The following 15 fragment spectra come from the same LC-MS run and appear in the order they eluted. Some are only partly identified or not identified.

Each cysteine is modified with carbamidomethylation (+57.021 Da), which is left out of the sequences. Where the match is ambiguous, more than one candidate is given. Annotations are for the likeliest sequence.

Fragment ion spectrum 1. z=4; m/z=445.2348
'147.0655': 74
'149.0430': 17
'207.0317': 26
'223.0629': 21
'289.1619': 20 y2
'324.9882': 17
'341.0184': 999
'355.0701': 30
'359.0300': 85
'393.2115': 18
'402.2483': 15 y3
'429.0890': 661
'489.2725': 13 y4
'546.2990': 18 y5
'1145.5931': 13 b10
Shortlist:
#1 GFRPHKHVDASGSINR (fairly confident, 90%)
Calculated monoisotopic mass: 1776.9132 Da; Precursor neutral mass: 1776.910 Da; Order taken from the database: G1-A10, N15-R16

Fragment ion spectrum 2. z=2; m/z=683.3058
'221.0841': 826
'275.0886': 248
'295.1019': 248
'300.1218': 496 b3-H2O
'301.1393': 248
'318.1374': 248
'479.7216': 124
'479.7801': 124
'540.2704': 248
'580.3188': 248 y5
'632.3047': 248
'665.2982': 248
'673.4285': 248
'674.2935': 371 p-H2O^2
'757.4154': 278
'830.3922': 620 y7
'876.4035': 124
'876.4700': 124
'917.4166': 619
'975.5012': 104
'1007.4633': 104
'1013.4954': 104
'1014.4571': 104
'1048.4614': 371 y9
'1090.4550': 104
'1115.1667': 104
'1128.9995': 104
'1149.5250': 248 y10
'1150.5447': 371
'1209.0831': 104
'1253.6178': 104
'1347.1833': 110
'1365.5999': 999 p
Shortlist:
#1 DTTMSSYMSSKK (fairly confident, 90%)
Calculated monoisotopic mass: 1364.5952 Da; Precursor neutral mass: 1364.597 Da; Order taken from the database: D1-T2, M4-S5, S6-Y7, M8-K12

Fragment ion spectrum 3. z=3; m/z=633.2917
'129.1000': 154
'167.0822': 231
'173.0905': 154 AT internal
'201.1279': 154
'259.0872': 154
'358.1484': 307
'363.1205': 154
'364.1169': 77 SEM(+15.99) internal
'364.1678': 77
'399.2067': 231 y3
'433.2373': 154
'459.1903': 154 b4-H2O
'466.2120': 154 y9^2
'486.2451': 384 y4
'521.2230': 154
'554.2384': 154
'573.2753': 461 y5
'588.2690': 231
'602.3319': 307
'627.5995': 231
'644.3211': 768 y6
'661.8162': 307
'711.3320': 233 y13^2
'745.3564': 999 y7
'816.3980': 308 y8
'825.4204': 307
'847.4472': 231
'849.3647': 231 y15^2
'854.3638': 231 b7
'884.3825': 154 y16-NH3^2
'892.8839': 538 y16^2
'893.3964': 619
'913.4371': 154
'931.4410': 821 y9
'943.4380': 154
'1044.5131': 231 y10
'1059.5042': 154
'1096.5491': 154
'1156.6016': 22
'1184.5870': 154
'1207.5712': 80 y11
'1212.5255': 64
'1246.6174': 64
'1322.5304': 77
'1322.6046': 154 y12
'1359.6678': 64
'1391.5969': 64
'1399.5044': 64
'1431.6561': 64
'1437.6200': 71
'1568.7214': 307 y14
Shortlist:
#1 ISEM(+15.99)VDYIDATASSHSR (confident, 99%)
Calculated monoisotopic mass: 1896.8524 Da; Precursor neutral mass: 1896.853 Da; Order taken from the database: H15-R17

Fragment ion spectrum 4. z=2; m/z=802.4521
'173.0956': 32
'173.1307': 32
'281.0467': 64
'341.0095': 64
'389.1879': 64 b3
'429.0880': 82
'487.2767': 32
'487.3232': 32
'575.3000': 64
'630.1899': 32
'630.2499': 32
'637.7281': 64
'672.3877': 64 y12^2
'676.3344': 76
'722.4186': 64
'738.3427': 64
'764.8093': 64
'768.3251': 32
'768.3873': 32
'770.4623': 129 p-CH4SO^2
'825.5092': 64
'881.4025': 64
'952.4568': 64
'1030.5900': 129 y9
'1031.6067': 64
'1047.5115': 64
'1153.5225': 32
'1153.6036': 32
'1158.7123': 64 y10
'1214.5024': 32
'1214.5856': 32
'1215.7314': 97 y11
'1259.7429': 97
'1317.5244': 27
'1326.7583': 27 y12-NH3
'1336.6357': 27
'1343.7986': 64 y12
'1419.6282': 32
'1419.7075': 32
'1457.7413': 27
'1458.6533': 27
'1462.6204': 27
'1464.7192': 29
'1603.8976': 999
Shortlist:
#1 M(+15.99)IQGKPLYVALAQR (fairly confident, 90%)
Calculated monoisotopic mass: 1602.8916 Da; Precursor neutral mass: 1602.890 Da; Order taken from the database: M1-I2, P6-R14

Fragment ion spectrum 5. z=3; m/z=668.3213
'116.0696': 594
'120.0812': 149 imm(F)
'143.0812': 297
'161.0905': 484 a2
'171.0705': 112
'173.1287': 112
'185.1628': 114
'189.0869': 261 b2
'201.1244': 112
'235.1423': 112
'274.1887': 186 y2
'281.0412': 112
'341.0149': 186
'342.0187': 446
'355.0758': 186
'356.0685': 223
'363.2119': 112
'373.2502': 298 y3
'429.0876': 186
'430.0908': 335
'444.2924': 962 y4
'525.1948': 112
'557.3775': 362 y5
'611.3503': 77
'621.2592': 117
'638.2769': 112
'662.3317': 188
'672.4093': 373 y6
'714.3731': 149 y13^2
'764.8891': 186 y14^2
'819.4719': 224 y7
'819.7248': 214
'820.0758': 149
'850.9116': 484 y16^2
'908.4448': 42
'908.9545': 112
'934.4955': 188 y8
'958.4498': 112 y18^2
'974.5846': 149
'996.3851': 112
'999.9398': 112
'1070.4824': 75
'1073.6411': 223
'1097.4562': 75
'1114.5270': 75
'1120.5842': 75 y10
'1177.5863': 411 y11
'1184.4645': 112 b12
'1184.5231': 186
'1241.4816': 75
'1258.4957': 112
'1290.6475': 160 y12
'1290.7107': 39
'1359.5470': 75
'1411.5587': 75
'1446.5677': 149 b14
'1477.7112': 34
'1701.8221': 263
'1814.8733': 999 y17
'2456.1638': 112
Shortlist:
#1 STNGDTHLGGEDFDIAVVR (confident, 99%)
Calculated monoisotopic mass: 2001.9392 Da; Precursor neutral mass: 2001.942 Da; Order taken from the database: G4-D5, G10-E11, V18-R19

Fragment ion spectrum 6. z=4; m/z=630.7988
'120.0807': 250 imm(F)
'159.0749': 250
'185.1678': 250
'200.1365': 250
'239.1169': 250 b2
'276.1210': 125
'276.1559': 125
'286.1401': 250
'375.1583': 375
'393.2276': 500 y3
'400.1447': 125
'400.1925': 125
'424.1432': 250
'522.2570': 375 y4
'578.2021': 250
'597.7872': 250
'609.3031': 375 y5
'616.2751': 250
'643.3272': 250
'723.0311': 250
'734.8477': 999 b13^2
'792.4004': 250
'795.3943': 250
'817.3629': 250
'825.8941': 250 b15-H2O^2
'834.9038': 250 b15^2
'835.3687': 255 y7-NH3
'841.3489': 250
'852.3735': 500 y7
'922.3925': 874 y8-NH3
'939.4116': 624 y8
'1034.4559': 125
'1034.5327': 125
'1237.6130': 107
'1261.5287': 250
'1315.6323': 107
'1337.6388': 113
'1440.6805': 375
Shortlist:
#1 THNVNMIHPGYGFLSENSEFAR (fairly confident, 90%)
Calculated monoisotopic mass: 2519.1652 Da; Precursor neutral mass: 2519.166 Da; Order taken from the database: T1-H2, N3-F13, E16-N17, F20-R22

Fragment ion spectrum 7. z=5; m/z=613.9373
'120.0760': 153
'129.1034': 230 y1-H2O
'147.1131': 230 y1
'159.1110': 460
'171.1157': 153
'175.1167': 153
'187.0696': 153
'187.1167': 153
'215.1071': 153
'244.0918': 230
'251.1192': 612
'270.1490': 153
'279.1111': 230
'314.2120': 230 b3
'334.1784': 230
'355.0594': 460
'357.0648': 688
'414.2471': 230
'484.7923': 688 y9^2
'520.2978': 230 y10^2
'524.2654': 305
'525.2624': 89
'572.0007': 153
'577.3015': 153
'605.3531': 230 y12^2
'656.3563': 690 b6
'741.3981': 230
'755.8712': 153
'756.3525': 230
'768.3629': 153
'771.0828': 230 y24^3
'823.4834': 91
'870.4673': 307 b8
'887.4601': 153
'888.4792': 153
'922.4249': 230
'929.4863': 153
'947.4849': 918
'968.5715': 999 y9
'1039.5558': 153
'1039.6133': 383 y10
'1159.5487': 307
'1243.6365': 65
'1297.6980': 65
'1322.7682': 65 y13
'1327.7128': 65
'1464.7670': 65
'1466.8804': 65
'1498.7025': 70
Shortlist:
#1 LLSVDQVDAAQSGHPGAPLGLAPAAHAVFKK (fairly confident, 90%)
Calculated monoisotopic mass: 3064.6458 Da; Precursor neutral mass: 3064.650 Da; Order taken from the database: L1-S3, V4-Q6, A9-P18, G20-L21, P23-K30

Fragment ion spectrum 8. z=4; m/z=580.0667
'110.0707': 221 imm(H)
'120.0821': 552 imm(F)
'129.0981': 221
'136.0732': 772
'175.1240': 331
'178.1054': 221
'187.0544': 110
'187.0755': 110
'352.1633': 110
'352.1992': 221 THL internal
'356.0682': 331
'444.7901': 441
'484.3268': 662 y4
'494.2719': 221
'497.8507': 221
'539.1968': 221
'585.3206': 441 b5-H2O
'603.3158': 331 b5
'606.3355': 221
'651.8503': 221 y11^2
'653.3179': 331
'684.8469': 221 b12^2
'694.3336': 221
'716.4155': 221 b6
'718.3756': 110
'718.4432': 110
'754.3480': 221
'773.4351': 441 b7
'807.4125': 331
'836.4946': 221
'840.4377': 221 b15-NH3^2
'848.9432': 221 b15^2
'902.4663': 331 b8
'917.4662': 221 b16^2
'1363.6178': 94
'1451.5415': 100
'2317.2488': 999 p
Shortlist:
#1 GFRIELGEIDTHLSQHPLVR (leaning, 80%)
#2 GFRIELGEIDTHISQHPLVR (doubtful, 10%)
Precursor neutral mass: 2316.238 Da

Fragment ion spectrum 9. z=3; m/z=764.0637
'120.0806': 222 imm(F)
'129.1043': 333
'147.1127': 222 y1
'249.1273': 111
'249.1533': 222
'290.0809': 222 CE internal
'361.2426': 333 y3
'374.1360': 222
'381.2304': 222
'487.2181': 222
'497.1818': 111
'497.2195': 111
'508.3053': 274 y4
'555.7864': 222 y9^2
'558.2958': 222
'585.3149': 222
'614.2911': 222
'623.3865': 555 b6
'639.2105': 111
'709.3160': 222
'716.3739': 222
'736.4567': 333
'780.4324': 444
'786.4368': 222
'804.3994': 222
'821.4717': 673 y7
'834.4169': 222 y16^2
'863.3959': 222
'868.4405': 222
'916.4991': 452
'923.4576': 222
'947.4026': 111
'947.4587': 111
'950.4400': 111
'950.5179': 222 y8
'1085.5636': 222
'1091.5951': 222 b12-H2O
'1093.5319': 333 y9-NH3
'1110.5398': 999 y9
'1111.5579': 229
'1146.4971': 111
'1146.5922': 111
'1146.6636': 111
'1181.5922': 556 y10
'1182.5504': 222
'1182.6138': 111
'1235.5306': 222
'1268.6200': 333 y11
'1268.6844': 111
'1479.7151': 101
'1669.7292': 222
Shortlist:
#1 NKPLAVIGGGDSACEEALFLTK (fairly confident, 90%)
Calculated monoisotopic mass: 2289.1675 Da; Precursor neutral mass: 2289.169 Da; Order taken from the database: N1-V6, I7-D11, E16-L18, L20-T21

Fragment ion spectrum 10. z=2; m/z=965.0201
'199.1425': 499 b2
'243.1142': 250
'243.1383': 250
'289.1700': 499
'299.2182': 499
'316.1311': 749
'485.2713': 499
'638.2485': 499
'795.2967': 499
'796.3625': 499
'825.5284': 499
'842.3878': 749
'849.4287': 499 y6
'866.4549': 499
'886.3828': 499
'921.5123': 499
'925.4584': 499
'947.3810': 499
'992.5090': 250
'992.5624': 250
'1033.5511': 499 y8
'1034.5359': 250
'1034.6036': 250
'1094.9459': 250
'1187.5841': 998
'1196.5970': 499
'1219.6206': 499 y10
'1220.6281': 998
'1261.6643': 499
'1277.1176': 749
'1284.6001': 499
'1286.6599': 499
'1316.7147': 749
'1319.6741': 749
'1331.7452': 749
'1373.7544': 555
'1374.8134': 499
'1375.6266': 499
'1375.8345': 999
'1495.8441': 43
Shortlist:
#1 VVVAGANVGELALHYFNR (tentative, 60%)
#2 something unlisted (tentative, 40%)
Precursor neutral mass: 1928.026 Da

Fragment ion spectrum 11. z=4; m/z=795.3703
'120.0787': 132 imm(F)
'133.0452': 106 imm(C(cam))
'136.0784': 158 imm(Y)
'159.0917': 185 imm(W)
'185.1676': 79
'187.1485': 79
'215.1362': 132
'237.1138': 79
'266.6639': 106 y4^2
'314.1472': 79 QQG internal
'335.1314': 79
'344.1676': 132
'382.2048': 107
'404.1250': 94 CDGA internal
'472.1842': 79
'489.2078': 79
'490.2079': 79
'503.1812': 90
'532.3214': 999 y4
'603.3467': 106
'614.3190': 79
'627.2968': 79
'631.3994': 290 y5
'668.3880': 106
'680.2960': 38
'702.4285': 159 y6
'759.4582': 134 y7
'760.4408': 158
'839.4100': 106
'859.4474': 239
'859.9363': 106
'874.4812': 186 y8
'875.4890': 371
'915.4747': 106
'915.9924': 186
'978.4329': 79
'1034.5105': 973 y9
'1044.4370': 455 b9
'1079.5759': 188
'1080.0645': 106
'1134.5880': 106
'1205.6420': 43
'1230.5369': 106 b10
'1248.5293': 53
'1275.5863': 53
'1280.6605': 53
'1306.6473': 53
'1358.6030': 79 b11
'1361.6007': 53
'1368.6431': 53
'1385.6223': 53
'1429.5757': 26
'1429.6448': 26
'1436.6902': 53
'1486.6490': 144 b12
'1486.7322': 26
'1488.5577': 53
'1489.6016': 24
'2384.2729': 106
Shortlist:
#1 MHLPGEDTYWQQGISACAVCDGAVPIFR (fairly confident, 90%)
Calculated monoisotopic mass: 3177.4470 Da; Precursor neutral mass: 3177.452 Da; Order taken from the database: M1-Y9, G13-V19, P25-R28

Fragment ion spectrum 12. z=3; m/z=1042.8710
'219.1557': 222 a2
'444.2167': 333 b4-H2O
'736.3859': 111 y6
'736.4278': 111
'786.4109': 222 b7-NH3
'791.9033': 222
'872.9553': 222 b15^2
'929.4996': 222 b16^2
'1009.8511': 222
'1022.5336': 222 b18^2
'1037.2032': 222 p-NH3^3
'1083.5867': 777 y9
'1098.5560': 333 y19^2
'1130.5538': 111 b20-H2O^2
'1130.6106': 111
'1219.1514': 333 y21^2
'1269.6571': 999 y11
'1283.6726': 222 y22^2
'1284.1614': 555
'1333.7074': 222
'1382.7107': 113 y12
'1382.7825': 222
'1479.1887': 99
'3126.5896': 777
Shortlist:
#1 VFNTVEIKPEMVGHYLGEFSITYTPVR (fairly confident, 90%)
Calculated monoisotopic mass: 3125.5896 Da; Precursor neutral mass: 3125.591 Da; Order taken from the database: V1-V5, I7-K8, P9-Y15, G17-E18, F19-I21, T22-R27

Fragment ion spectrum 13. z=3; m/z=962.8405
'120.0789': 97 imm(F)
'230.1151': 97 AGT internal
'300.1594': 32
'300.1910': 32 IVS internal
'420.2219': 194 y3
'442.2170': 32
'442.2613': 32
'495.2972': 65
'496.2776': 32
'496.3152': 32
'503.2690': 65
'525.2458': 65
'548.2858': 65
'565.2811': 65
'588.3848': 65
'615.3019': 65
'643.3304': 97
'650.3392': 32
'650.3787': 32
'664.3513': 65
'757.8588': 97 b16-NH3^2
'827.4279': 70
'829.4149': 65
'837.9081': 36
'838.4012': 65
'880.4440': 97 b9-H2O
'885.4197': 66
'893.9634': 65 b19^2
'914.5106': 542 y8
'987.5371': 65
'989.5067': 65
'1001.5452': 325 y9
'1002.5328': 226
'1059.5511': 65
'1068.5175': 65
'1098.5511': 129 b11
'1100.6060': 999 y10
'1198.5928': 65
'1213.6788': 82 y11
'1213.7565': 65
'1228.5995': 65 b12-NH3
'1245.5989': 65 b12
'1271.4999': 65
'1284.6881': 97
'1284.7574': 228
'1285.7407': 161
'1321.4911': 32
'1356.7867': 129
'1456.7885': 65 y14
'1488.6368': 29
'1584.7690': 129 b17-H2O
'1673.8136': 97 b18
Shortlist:
#1 ENADAGKLVEAFGAGTAAIVSPIGNISWK (fairly confident, 90%)
Calculated monoisotopic mass: 2885.4923 Da; Precursor neutral mass: 2885.500 Da; Order taken from the database: E1-A11, G13-G15, T16-A18, P22-I26, S27-K29

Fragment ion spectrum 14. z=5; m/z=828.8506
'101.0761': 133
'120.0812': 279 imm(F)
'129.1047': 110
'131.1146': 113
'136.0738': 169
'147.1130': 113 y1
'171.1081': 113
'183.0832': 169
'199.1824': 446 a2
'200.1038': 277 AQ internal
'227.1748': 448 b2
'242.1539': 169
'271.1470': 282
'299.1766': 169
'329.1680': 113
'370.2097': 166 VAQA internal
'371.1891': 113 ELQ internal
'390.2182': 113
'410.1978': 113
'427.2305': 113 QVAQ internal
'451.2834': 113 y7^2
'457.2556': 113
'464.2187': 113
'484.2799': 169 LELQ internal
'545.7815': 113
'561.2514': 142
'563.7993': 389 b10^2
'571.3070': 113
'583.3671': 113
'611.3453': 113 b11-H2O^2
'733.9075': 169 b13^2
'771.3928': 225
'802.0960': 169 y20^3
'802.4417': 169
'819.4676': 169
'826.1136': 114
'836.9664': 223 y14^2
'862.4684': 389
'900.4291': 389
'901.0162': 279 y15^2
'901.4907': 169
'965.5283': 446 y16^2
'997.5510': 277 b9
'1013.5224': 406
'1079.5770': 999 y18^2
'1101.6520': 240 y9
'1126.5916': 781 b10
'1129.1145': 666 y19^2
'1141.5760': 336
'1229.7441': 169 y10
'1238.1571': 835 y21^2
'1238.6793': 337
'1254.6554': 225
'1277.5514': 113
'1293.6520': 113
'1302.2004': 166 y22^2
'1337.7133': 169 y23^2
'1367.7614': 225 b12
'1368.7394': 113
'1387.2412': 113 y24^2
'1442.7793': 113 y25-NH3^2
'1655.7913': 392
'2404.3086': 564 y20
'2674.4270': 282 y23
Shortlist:
#1 ILSEKPSELELQVAQAFVDLEQQSDLKAELRPLQFK (fairly confident, 90%)
Calculated monoisotopic mass: 4139.2154 Da; Precursor neutral mass: 4139.217 Da; Order taken from the database: S3-L9, L11-Q12, D19-L20, Q23-L26, A28-E29, L30-F35

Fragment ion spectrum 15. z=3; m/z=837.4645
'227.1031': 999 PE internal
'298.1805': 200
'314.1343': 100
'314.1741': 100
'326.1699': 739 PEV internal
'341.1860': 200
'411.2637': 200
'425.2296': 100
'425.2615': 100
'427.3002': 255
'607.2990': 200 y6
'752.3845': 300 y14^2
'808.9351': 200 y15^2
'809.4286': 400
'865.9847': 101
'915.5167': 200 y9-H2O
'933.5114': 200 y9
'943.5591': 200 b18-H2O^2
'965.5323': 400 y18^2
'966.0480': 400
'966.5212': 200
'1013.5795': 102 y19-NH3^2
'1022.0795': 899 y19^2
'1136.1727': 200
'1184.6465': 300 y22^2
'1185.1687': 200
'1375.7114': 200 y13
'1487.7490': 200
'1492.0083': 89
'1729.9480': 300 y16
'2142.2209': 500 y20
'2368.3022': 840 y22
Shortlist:
#1 AAPEVLTVLLQVLDDGRITSSQGK (fairly confident, 90%)
Calculated monoisotopic mass: 2509.3752 Da; Precursor neutral mass: 2509.372 Da; Order taken from the database: P3-E4, T7-V8, V12-D15, G16-I18, T19-K24

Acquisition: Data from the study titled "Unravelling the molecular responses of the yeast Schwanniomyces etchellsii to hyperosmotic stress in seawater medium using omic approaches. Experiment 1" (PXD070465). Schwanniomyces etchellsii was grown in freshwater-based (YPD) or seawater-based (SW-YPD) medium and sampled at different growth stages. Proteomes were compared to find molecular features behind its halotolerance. Conditions of this sample: organism: Schwanniomyces etchellsii; strain: CECT 11406; material: yeast cells. The sample was digested using trypsin. Which instrument? TripleTOF 6600+.